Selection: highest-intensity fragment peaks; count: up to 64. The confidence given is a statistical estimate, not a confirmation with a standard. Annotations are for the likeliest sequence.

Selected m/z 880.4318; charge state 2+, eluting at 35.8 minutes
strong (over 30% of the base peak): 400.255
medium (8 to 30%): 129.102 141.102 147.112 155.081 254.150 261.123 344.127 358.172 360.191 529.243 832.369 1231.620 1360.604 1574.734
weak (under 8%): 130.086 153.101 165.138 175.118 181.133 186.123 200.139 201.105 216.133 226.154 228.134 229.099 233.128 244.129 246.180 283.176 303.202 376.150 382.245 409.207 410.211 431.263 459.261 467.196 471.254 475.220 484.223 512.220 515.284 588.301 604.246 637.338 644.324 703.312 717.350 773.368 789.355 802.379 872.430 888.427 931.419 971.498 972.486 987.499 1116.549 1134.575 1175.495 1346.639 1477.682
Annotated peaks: 129.102 (y1-H2O) | 130.086 (y1-NH3) | 147.112 (y1) | 155.081 (int PG) | 186.123 (b1) | 201.105 (int PM-CO) | 229.099 (int PM) | 233.128 (int PY-CO) | 246.180 (y2) | 254.150 (int PGV) | 261.123 (int PY) | 283.176 (b2) | 303.202 (y3) | 344.127 (int PMD) | 360.191 (int PYV) | 376.150 (int DPY) | 382.245 (y4-H2O) | 400.255 (y4) | 459.261 (int PYVV) | 475.220 (int DPYV) | 512.220 (b4-NH3) | 515.284 (y5) | 529.243 (b4) | 588.301 (int PYVVE) | 604.246 (int PMDPY) | 644.324 (y6) | 703.312 (int PMDPYV) | 773.368 (y7) | 789.355 (b6) | 872.430 (y8) | 888.427 (b7) | 971.498 (y9) | 987.499 (b8) | 1116.549 (b9) | 1134.575 (y10) | 1231.620 (y11) | 1346.639 (y12) | 1360.604 (b11) | 1477.682 (y13) | 1574.734 (y14)
Rank 1: (cam)-KPMDPYVVEEDPGVK
Conf.: moderate
Alternative assignments: K(cam)PMDPYVVEEDPGVK - very weak
Source protein: Transaldolase A (talA, P0A869)
Position in protein: 189-203
Organism: Escherichia coli
Measured neutral mass: 1758.849 Da

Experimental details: The analysed material came from Escherichia coli. Enzyme used for proteolysis: trypsin. Mass spectrometer Q Exactive, fragmentation HCD.